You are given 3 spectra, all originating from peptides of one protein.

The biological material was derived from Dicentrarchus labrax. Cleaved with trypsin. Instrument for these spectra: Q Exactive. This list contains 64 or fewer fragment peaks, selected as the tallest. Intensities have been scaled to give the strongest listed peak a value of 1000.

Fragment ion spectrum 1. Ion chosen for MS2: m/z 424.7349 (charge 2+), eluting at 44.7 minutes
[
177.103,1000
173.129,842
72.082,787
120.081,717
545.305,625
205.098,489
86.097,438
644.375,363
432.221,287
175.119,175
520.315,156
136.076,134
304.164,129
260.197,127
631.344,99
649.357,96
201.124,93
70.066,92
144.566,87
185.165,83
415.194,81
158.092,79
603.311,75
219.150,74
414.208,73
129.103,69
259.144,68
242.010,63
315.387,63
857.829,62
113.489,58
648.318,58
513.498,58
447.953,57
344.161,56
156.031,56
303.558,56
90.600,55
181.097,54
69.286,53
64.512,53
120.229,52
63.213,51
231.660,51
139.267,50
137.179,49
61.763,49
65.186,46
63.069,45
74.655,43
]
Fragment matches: 72.082 -> V immonium; 86.097 -> L/I immonium; 120.081 -> F immonium; 158.092 -> y(1)-NH3; 175.119 -> y(1); 177.103 -> a(2); 205.098 -> b(2); 304.164 -> b(3); 414.208 -> y(3)-H2O; 415.194 -> y(3)-NH3; 432.221 -> y(3); 545.305 -> b(5); 644.375 -> y(5)
Sequence: GFVLQER - very high, 99%

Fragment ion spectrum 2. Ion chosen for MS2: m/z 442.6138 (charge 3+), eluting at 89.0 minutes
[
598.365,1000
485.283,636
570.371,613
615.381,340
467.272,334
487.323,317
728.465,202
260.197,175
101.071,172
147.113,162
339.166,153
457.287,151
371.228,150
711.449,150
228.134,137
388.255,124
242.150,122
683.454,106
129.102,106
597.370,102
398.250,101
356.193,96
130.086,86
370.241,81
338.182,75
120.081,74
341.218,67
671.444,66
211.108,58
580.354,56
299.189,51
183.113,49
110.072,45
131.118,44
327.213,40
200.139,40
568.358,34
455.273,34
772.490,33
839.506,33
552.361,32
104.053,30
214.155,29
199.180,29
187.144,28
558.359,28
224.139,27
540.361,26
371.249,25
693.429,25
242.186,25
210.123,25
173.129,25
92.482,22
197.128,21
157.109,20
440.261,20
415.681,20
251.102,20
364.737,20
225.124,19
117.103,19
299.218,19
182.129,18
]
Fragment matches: 101.071 -> Q immonium; 129.102 -> y(1)-H2O; 130.086 -> y(1)-NH3; 147.113 -> y(1); 200.139 -> internal-QV-CO; 214.155 -> internal-LQ-CO; 228.134 -> internal-QV; 242.150 -> internal-LQ; 242.186 -> y(2)-H2O; 260.197 -> y(2); 299.218 -> a(3); 327.213 -> b(3); 341.218 -> internal-LQV; 356.193 -> internal-QVQ; 364.737 -> y(6)²⁺; 370.241 -> y(3)-H2O; 371.228 -> y(3)-NH3; 388.255 -> y(3); 398.250 -> b(4); 457.287 -> a(5); 467.272 -> b(5)-H2O; 485.283 -> b(5); 487.323 -> y(4); 570.371 -> a(6); 580.354 -> b(6)-H2O; 598.365 -> b(6); 615.381 -> y(5); 683.454 -> a(7); 711.449 -> b(7); 728.465 -> y(6); 839.506 -> b(8)
Sequence: RGLASLLQVQLK - very high, 99%

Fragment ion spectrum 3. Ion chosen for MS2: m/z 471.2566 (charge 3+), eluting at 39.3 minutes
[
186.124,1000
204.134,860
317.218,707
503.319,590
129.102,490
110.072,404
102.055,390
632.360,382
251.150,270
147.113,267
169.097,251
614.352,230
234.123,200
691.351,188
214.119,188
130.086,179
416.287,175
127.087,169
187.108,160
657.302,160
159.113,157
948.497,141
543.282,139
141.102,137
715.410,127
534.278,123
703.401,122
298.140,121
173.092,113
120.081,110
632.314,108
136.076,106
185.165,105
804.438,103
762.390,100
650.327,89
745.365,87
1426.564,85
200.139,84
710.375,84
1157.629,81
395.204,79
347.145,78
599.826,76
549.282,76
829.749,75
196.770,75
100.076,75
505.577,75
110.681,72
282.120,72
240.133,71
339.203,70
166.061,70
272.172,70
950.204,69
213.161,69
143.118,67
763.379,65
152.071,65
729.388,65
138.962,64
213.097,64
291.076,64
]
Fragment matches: 102.055 -> E immonium; 110.072 -> H immonium; 129.102 -> y(1)-H2O; 130.086 -> y(1)-NH3; 147.113 -> y(1); 159.113 -> y(3)²⁺; 173.092 -> internal-TA; 185.165 -> internal-VL-CO; 186.124 -> a(2); 187.108 -> y(2)-NH3; 204.134 -> y(2); 213.161 -> internal-VL; 214.119 -> b(2); 251.150 -> internal-LH; 282.120 -> internal-HGS; 317.218 -> y(3); 395.204 -> internal-LHGS; 416.287 -> y(4); 503.319 -> y(5); 534.278 -> y(11)-H2O²⁺; 543.282 -> y(11)²⁺; 599.826 -> y(12)²⁺; 614.352 -> y(6)-H2O; 632.360 -> y(6); 691.351 -> b(7)-H2O; 703.401 -> y(7); 762.390 -> b(8)-H2O; 763.379 -> b(8)-NH3; 804.438 -> y(8); 948.497 -> y(10)
Sequence: NVLHGSTAESVLGK - very high, 99%

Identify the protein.
Vitellogenin domain-containing protein (mttp, A0A8C4DHA7).

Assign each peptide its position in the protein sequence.
NVLHGSTAESVLGK (82-95), RGLASLLQVQLK (134-145), GFVLQER (417-423).

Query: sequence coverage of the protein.
The covered part amounts to 33 of 907 residues (4%).